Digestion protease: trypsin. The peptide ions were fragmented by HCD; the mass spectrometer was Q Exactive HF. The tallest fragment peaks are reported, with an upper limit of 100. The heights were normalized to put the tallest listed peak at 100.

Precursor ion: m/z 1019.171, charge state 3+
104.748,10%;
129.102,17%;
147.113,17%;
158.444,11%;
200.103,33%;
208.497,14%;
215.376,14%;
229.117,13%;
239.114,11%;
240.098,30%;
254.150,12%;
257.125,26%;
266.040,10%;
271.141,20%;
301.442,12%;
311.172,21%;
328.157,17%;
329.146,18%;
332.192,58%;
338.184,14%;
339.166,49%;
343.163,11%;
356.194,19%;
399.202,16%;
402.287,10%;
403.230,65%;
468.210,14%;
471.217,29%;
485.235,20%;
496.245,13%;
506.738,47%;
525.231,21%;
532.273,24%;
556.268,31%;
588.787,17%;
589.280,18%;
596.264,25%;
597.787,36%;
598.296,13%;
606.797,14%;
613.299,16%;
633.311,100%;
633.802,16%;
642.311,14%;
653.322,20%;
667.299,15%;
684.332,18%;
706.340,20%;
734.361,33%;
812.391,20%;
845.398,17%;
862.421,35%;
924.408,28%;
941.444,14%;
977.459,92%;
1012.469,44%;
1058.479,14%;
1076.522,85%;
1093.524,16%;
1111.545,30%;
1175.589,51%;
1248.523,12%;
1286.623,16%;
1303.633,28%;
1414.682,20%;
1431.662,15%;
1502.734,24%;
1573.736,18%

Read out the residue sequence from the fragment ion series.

The precursor, m/z 1019.171 with charge state 3+, has neutral mass 3054.491 Da.

y series read C-terminus first; origin at water plus a proton (19.018):
y1 147.113: +128.095 = K
y3 332.192: +185.079 = perhaps A + N, or G + Q (order unknown)
y4 403.230: +71.038 = A
y5 532.273: +129.043 = E
y6 633.311: +101.038 = T
y7 734.361: +101.050 = T
y8 862.421: +128.060 = Q
y9 977.459: +115.038 = D
y10 1076.522: +99.063 = V
y11 1175.589: +99.067 = V
y12 1303.633: +128.044 = Q
y14 1502.734: +199.101 = perhaps A + Q (order unknown)
Interval from the last y ion to the full peptide (MH+): 1552.76 = residues left unassigned

b series, read from the N-terminus, starting from a proton (1.007):
b2 257.125: +256.118 = a mass that would fit Q + Q
b3 356.194: +99.069 = V
b4 485.235: +129.041 = E
b(n) 613.299: +128.064 = perhaps Q, or A + G (order unknown)
b(n) 684.332: +71.033 = A
b(n) 812.391: +128.059 = Q
b(n) 941.444: +129.053 = E
b(n) 1012.469: +71.025 = A
b(n) 1111.545: +99.076 = V

Across the two ladders, b 1111.545 to the complement of y 1502.734: 442.23 = residues left unassigned

The steps fix [256.118 Da]VE[128.064 Da]AQEAV[442.23 Da][199.101 Da]QVVDQTTEA[185.079 Da]K, where a mass stands for residues that they leave open.

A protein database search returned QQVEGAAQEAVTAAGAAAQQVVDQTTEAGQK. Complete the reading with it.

QQ weighs 256.117, for the gap of 256.118.
GA weighs 128.059, for the gap of 128.064.
TAAGAA weighs 442.218, for the gap of 442.23.
AQ weighs 199.096, for the gap of 199.101.
GQ weighs 185.080, for the gap of 185.079.
The whole peptide comes to 3054.485 Da, against 3054.491 measured.

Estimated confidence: firm, 99%
Peak identities: 147.113 y1, 332.192 y3, 403.230 y4, 532.273 y5, 633.311 y6, 734.361 y7, 862.421 y8, 977.459 y9, 1076.522 y10, 1175.589 y11, 1303.633 y12, 1502.734 y14, 257.125 b2, 356.194 b3, 485.235 b4, 613.299 b6, 684.332 b7, 812.391 b8, 941.444 b9, 1012.469 b10, 1111.545 b11, 129.102 y1-18, 845.398 y8-17, 1286.623 y12-17, 1414.682 y13-17, 239.114 b2-18, 240.098 b2-17, 338.184 b3-18, 339.166 b3-17, 468.210 b4-17, 525.231 b5-17, 596.264 b6-17, 667.299 b7-17, 924.408 b9-17, 1093.524 b11-18, 200.103 internal AQ, 229.117 internal VE, 271.141 internal AAQ, 329.146 internal AQE, 343.163 internal VDQ